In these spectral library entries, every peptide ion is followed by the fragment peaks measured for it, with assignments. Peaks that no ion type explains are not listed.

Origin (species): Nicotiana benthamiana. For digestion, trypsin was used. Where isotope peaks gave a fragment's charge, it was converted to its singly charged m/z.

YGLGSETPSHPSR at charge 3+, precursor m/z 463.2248
102.05 -> I=6 immonium E
110.07 -> I=9 immonium H
127.05 -> I=2 internal GS-H2O
136.08 -> I=97 immonium Y
143.12 -> I=14 internal GL-CO
145.06 -> I=3 internal GS
171.11 -> I=10 internal GL
175.12 -> I=9 y1
185.09 -> I=3 internal PS
189.09 -> I=2 internal SE-CO
193.10 -> I=9 a2
203.10 -> I=1 internal ET-CO
213.09 -> I=3 internal ET-H2O
217.08 -> I=4 internal SE
221.09 -> I=25 b2
228.13 -> I=3 internal GLG
231.10 -> I=2 internal ET
248.64 -> I=3 y4^2+
256.09 -> I=5 internal GSE-H2O
274.10 -> I=4 internal GSE
292.15 -> I=2 y5^2+
315.16 -> I=2 internal GLGS
318.13 -> I=2 internal SET
322.15 -> I=1 internal PSH
359.20 -> I=35 y3
375.15 -> I=4 internal GSET
382.20 -> I=2 y7-H2O^2+
455.72 -> I=2 y8^2+
456.23 -> I=2 y8^2+ M+1
496.26 -> I=7 y4
583.29 -> I=6 y5
663.33 -> I=2 y6-NH3
680.35 -> I=100 y6
781.39 -> I=35 y7
892.43 -> I=8 y8-H2O
910.44 -> I=8 y8
979.46 -> I=4 y9-H2O
997.47 -> I=15 y9
1036.48 -> I=14 y10-H2O
1054.49 -> I=47 y10
1149.56 -> I=3 y11-H2O
1167.58 -> I=7 y11
1206.59 -> I=5 y12-H2O
1224.60 -> I=13 y12
Confidence in the match: confident

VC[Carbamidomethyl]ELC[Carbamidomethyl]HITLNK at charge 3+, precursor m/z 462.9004
102.05 -> I=19 immonium E
110.07 -> I=39 immonium H
129.10 -> I=100 y1-H2O
130.09 -> I=37 y1-NH3
133.04 -> I=17 immonium C(cam)
147.11 -> I=68 y1
232.11 -> I=8 a2
244.13 -> I=10 y2-NH3
260.11 -> I=13 b2
261.16 -> I=26 y2
475.29 -> I=22 y4
588.37 -> I=10 y5
725.43 -> I=23 y6
885.46 -> I=20 y7
998.54 -> I=28 y8
1109.57 -> I=33 y9-H2O
1127.59 -> I=25 y9
1270.59 -> I=20 y10-NH3
1287.62 -> I=90 y10
Confidence in the match: confident

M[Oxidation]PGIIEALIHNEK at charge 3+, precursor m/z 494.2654
102.05 -> I=16 immonium E
110.07 -> I=14 immonium H
129.10 -> I=14 y1-H2O
130.09 -> I=11 y1-NH3
143.12 -> I=8 internal GI-CO
147.11 -> I=15 y1
155.08 -> I=11 internal PG
157.13 -> I=3 internal AL-CO
171.11 -> I=5 internal GI
173.09 -> I=3 internal EA-CO
181.10 -> I=23 b2-CH4SO
185.13 -> I=3 internal AL
199.18 -> I=12 internal II-CO
201.09 -> I=4 internal EA
215.14 -> I=8 internal IE-CO
217.10 -> I=7 a2
227.18 -> I=4 internal II
238.12 -> I=3 b3-CH4SO
243.13 -> I=9 internal IE
245.10 -> I=14 b2
252.11 -> I=8 internal HN
268.17 -> I=14 internal PGI
302.12 -> I=4 b3
314.17 -> I=8 internal IEA
351.20 -> I=4 b4-CH4SO
365.19 -> I=3 internal IHN
373.17 -> I=4 y3-NH3
381.15 -> I=5 internal HNE
381.25 -> I=5 internal PGII
387.21 -> I=6 a4
390.20 -> I=24 y3
412.73 -> I=8 y7^2+
415.20 -> I=11 b4
427.25 -> I=3 internal IIEA
464.29 -> I=7 b5-CH4SO
509.25 -> I=4 y4-H2O
510.23 -> I=4 y4-NH3
510.29 -> I=3 internal PGIIE
527.26 -> I=100 y4
581.33 -> I=4 internal PGIIEA
593.33 -> I=14 b6-CH4SO
640.34 -> I=76 y5
657.33 -> I=10 b6
664.37 -> I=23 b7-CH4SO
710.35 -> I=7 b7-H2O
728.36 -> I=18 b7
753.43 -> I=36 y6
777.45 -> I=16 b8-CH4SO
823.44 -> I=3 b8-H2O
824.46 -> I=33 y7
841.45 -> I=7 b8
890.53 -> I=3 b9-CH4SO
935.49 -> I=28 y8-H2O
953.50 -> I=51 y8
1027.59 -> I=3 b10-CH4SO
1066.59 -> I=44 y9
1141.64 -> I=3 b11-CH4SO
1179.68 -> I=5 y10
1236.69 -> I=31 y11
1270.68 -> I=5 b12-CH4SO
1333.75 -> I=55 y12
Confidence in the match: confident

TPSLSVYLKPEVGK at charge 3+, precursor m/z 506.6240
102.05 -> I=4 immonium E
129.10 -> I=44 y1-H2O
130.09 -> I=8 y1-NH3
136.08 -> I=15 immonium Y
147.11 -> I=16 y1
171.11 -> I=16 a2
181.10 -> I=2 b2-H2O
187.11 -> I=3 y2-NH3
199.11 -> I=12 b2
204.13 -> I=7 y2
280.17 -> I=3 internal PSL-H2O
288.16 -> I=3 internal SLS
298.18 -> I=2 internal PSL
511.29 -> I=2 y5-H2O
529.30 -> I=41 y5
647.34 -> I=4 internal PSLSVY
651.37 -> I=2 y12-H2O^2+
657.40 -> I=14 y6
770.48 -> I=11 y7
933.54 -> I=22 y8
1032.61 -> I=8 y9
1119.64 -> I=27 y10
1232.72 -> I=13 y11
1319.76 -> I=40 y12
1398.80 -> I=8 y13-H2O
1416.81 -> I=100 y13
1517.86 -> I=9 prec
Confidence in the match: confident

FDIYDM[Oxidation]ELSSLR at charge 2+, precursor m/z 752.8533
102.05 -> I=13 immonium E
120.08 -> I=59 immonium F
136.08 -> I=30 immonium Y
175.12 -> I=26 y1
235.11 -> I=16 a2
263.10 -> I=62 b2
288.20 -> I=6 y2
348.19 -> I=5 a3
375.23 -> I=12 y3
376.19 -> I=27 b3
392.18 -> I=5 internal DIY
462.27 -> I=32 y4
575.35 -> I=20 y5
704.39 -> I=22 y6
787.43 -> I=14 y7-CH4SO
851.43 -> I=36 y7
902.46 -> I=50 y8-CH4SO
966.45 -> I=81 y8
1065.52 -> I=60 y9-CH4SO
1111.51 -> I=4 y9-H2O
1129.52 -> I=100 y9
1178.60 -> I=12 y10-CH4SO
1242.60 -> I=25 y10
1293.63 -> I=7 y11-CH4SO
1357.62 -> I=10 y11
Confidence in the match: confident

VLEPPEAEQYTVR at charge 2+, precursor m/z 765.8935
175.12 -> I=1 y1
185.16 -> I=7 a2
199.11 -> I=1 internal EP-CO
213.16 -> I=7 b2
227.10 -> I=2 internal EP
342.20 -> I=1 b3
538.30 -> I=1 y4
666.36 -> I=2 y5
795.40 -> I=3 y6
866.44 -> I=3 y7
995.48 -> I=2 y8
1092.53 -> I=24 y9
1189.58 -> I=100 y10
1300.62 -> I=1 y11-H2O
1318.62 -> I=3 y11
Confidence in the match: confident